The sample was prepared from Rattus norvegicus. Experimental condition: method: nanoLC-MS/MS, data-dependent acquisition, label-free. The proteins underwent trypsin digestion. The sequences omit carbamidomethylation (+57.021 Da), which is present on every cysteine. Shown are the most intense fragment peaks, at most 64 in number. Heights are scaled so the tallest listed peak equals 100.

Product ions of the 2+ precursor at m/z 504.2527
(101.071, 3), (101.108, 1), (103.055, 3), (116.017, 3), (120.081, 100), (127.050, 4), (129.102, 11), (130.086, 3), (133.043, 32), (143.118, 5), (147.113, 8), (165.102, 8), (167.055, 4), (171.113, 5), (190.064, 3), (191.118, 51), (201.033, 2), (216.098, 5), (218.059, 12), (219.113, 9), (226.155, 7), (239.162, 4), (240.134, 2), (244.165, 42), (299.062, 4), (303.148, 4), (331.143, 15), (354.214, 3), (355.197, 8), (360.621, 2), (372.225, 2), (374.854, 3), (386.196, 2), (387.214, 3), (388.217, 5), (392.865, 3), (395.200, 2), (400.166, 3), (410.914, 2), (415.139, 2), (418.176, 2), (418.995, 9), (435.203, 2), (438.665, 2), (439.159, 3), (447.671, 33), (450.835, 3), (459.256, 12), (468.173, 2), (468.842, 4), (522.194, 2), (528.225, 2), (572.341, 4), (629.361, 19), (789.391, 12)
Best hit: AFCGLSQPK - 0.99
Chemical formula: C44H70N12O13S; Calculated mass: 1006.4906 Da; Backbone bonds with an ion: 7 of 8; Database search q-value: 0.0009; From protein: Lactoperoxidase (Lpo, A0ABK0KX43); Residues: 625-633; Residues whose order the peaks leave open: A1-F2
Matched peaks:
mz,ion
101.071,imm Q
101.108,imm K
120.081,imm F
129.102,y1-H2O
130.086,y1-NH3
133.043,imm C(cam)
143.118,int GL-CO
147.113,y1
171.113,int GL
190.064,int CG-CO
191.118,a2
216.098,int SQ
218.059,int CG
219.113,b2
226.155,y2-H2O
244.165,y2
331.143,int CGL
354.214,y3-H2O
355.197,y3-NH3
372.225,y3
386.196,y7-H2O²⁺
395.200,y7²⁺
418.176,int CGLS
459.256,y4
572.341,y5
629.361,y6
789.391,y7